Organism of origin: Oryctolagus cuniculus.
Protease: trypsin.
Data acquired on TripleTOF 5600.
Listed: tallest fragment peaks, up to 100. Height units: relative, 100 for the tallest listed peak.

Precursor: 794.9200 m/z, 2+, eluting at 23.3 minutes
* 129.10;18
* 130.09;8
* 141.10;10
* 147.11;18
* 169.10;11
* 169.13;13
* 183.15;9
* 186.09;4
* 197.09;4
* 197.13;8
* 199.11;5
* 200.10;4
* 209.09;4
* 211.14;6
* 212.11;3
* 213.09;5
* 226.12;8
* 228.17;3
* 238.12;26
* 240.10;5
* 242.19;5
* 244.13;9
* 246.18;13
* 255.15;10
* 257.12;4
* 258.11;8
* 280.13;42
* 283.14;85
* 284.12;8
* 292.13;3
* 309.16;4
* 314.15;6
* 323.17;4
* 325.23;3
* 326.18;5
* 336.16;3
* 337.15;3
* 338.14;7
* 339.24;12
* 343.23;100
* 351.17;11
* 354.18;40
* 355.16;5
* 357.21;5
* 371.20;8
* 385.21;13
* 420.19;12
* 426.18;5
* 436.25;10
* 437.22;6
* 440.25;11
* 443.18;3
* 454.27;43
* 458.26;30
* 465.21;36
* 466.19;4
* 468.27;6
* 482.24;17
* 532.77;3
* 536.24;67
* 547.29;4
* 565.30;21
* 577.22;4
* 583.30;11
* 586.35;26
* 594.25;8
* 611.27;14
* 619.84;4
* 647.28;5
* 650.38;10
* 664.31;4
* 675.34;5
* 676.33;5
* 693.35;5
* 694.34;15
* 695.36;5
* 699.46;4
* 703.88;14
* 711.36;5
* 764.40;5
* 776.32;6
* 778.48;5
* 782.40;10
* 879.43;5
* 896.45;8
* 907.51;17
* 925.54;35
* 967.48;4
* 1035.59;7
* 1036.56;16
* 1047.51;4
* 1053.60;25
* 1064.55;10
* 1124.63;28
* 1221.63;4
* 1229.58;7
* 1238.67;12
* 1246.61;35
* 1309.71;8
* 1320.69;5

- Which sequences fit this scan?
  (pyro)-QAPANAQEPIKDPVK
ID confidence: 0.99

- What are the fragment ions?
  y1	147.11
y2	246.18
y3	343.23
y4	458.26
y5	586.35
y8	925.54
y9	1053.60
y10	1124.63
y11	1238.67
y11++	619.84
y12	1309.71
y13++	703.88
b3	280.13
b4	351.17
b5	465.21
b6	536.24
b7	664.31
b12	1246.61
y1-H2O	129.10
y1-NH3	130.09
y2-H2O	228.17
y4-H2O	440.25
y7-H2O	778.48
y8-H2O	907.51
y8-H2O++	454.27
y9-H2O	1035.59
y9-NH3	1036.56
y11-NH3	1221.63
y13-NH3++	695.36
b7-NH3	647.28
b8-NH3	776.32
b12-NH3	1229.58
a4	323.17
a5	437.22
AP-CO internal	141.10
AP internal	169.10
PV-CO internal	169.13
PI-CO internal	183.15
AN internal	186.09
PV internal	197.13
AQ internal	200.10
PI internal	211.14
DP internal	213.09
IK internal	242.19
KD internal	244.13
ANA internal	257.12
PAN internal	283.14
NAQ internal	314.15
PIK internal	339.24
APAN internal	354.18
IKD internal	357.21
PANAQ internal	482.24
PANAQE internal	611.27
PIKDPV internal	650.38

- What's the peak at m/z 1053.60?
  For m/z 1053.60, the assignment is y9: the last 9 residues (QEPIKDPVK), charge 1+.